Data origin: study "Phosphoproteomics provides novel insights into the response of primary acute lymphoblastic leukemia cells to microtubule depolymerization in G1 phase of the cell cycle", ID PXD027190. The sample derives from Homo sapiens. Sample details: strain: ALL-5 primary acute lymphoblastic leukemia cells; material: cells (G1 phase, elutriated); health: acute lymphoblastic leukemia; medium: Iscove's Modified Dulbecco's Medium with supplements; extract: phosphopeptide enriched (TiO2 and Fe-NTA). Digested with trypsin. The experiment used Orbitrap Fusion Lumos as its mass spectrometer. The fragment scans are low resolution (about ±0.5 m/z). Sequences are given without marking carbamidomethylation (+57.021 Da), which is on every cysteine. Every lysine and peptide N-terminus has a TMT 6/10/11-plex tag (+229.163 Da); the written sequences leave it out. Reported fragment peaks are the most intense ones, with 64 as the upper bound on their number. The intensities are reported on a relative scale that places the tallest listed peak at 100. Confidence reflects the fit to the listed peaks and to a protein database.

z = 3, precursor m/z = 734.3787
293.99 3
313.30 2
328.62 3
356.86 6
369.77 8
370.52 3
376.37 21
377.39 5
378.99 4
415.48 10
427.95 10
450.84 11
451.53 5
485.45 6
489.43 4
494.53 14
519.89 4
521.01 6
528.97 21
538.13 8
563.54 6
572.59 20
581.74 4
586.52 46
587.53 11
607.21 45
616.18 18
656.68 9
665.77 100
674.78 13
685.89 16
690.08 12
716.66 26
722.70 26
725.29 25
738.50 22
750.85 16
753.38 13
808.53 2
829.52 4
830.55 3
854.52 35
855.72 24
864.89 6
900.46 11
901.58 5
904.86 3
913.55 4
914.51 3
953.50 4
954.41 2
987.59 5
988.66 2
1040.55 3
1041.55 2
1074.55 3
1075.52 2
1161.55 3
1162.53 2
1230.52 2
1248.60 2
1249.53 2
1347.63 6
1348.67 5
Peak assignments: 376.37 [y1]; 489.43 [y2]; 586.52 [y3]; 293.99 [y3^2+]; 753.38 [y4]; 854.52 [y5]; 427.95 [y5^2+]; 953.50 [y6]; 1040.55 [y7]; 521.01 [y7^2+]; 722.70 [y12^2+]; 829.52 [b6]; 900.46 [b7]; 450.84 [b7^2+]; 987.59 [b8]; 494.53 [b8^2+]; 1074.55 [b9]; 538.13 [b9^2+]; 1161.55 [b10]; 1248.60 [b11]; 1347.63 [b12]; 674.78 [b12^2+]; 725.29 [b13^2+]; 378.99 [y5-98^2+]; 485.45 [b8-18^2+]; 528.97 [b9-18^2+]; 572.59 [b10-18^2+]; 616.18 [b11-18^2+]; 665.77 [b12-18^2+]; 415.48 [b2 or b6^2+]; 587.53 [y3 iso1]; 830.55 [b6 iso1]; 901.58 [b7 iso1]; 954.41 [y6 iso1]; 988.66 [b8 iso1]; 1041.55 [y7 iso1]; 1075.52 [b9 iso1]; 1162.53 [b10 iso1]; 1249.53 [b11 iso1]; 1348.67 [b12 iso1]
First choice: QGQSQAASSSSVTS(ph)PIK, probability 99%
Formula: C83[13C]8H156N23[15N]2O35P
Matched intensity: 67%
Cleavages seen: 12 of 16
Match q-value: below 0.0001
Source protein: Cyclin-T2 (CCNT2, O60583)
Location: 467-483
Organism: Homo sapiens
Stretches of unproven order: Q1-Q5